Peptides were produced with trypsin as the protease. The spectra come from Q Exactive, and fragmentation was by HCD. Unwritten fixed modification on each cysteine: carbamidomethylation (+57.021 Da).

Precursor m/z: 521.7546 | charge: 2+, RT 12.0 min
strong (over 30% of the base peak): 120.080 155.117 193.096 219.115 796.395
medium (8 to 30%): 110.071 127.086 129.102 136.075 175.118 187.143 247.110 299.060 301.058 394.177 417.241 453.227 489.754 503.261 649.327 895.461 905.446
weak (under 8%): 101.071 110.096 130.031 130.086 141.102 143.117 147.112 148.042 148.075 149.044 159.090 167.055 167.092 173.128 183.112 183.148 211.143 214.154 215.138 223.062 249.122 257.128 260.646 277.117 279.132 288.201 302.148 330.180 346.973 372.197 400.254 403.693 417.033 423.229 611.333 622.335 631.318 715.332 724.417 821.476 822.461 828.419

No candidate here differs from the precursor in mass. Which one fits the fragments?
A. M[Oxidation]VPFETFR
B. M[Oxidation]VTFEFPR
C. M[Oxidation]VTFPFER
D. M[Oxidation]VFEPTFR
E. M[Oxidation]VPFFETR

D, M[Oxidation]VFEPTFR. b and y ions matched: 5 for A, 4 for B, 4 for C, 8 for D and 4 for E.

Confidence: 99%
Fragment annotation:
imm. F	120.080
y1	175.118
b2-CH4SO	183.112
a2	219.115
b2	247.110
TF internal	249.122
y4(2+)	260.646
FE internal	277.117
b3-CH4SO	330.180
b3	394.177
y3	423.229
precursor-CH4SO(2+)	489.754
y4-NH3	503.261
y5-H2O	631.318
y5	649.327
y6	796.395
y7	895.461